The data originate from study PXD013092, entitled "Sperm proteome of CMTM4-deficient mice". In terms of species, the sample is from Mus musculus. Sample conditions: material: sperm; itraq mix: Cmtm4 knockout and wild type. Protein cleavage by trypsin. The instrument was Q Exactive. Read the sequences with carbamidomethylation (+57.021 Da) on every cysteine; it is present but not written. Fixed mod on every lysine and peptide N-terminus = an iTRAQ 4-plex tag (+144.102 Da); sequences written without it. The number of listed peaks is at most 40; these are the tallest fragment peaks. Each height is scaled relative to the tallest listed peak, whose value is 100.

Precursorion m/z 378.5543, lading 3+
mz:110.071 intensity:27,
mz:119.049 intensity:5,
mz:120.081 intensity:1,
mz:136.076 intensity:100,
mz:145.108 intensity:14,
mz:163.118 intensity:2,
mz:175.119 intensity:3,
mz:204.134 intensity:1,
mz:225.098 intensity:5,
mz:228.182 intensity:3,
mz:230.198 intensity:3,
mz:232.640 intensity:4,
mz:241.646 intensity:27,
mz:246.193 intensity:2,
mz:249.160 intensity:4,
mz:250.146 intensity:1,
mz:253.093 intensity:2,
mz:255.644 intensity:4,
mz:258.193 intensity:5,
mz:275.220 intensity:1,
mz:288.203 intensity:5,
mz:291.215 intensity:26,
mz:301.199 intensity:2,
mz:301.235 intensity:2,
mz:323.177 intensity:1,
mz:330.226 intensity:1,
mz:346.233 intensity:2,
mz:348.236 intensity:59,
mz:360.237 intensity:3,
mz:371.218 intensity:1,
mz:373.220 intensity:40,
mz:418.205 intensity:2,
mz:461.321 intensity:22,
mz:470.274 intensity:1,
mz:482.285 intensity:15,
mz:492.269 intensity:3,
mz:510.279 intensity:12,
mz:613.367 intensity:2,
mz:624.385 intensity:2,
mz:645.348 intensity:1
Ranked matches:
- IDHYLGK (probable, 90%)
PTMs: only the fixed ones; Monoisotopic mass: 1132.6484 Da; Precursor mass error: -6.5 ppm; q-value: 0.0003; Observed mass: 1132.641 Da; Order not fixed by the main ion series: none
Peak identities: y1 +K 291.22 | y2 +G 348.24 | y3 +L 461.32 | y4 +Y 624.39 | b1 +I 258.19 | b2 +D 373.22 | b3 +H 510.28 | b3++ 255.64 | y2-H2O 330.23 | b3-H2O 492.27 | a1 230.20 | a3 482.29 | int(DH-CO) 225.10 | int(DH) 253.09 | H immonium 110.07 | Y immonium 136.08 | cleaved tag 145.11